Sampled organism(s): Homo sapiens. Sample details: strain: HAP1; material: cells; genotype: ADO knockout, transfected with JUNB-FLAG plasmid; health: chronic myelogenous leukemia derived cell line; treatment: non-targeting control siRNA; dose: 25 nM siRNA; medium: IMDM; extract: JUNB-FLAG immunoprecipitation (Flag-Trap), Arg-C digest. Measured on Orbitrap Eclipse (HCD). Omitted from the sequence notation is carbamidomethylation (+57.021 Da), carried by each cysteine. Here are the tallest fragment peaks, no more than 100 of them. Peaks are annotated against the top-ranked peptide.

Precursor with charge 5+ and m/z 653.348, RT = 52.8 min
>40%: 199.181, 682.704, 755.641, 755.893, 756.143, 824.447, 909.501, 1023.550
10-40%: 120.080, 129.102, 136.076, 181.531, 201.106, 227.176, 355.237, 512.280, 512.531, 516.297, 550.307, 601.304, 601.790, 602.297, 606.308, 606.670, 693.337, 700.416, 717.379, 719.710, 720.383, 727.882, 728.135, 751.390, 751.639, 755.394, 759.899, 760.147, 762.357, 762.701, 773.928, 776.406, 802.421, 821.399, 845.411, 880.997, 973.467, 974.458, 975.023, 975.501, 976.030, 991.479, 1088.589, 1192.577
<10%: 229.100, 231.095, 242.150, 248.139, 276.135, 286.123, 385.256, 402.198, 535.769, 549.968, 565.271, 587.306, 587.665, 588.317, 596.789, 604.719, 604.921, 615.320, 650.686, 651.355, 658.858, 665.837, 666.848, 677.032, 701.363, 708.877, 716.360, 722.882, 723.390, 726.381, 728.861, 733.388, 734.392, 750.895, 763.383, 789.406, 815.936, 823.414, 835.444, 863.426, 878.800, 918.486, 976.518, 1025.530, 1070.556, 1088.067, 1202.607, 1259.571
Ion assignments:
- y5+, 606.308
- y6+, 693.337
- y7+, 821.399
- y10+, 1192.577
- y10++, 596.789
- y12++, 717.379
- y13++, 773.928
- y14++, 824.447
- y14+++, 549.968
- y15++, 880.997
- y15+++, 587.665
- y16++, 909.501
- y16+++, 606.670
- y17++, 975.023
- y18++, 1023.550
- y18+++, 682.704
- y19++, 1088.067
- y21+++, 802.421
- y22+++, 835.444
- b2+, 227.176
- b3+, 355.237
- b9+, 1088.589
- y7-H2O++, 402.198
- y12-NH3++, 708.877
- y14-NH3++, 815.936
- a2+, 199.181
- internal PMG, 286.123
- F immonium, 120.080
- y14+++ 13C, 550.307
Matches: {"LIQFEKVTEEPMGITLKLNEKQSCTVAR": "99%"}
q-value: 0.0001 | Source protein: 55 kDa erythrocyte membrane protein (MPP1, Q00013) | Residues: 71-98 | Protein's organism: Homo sapiens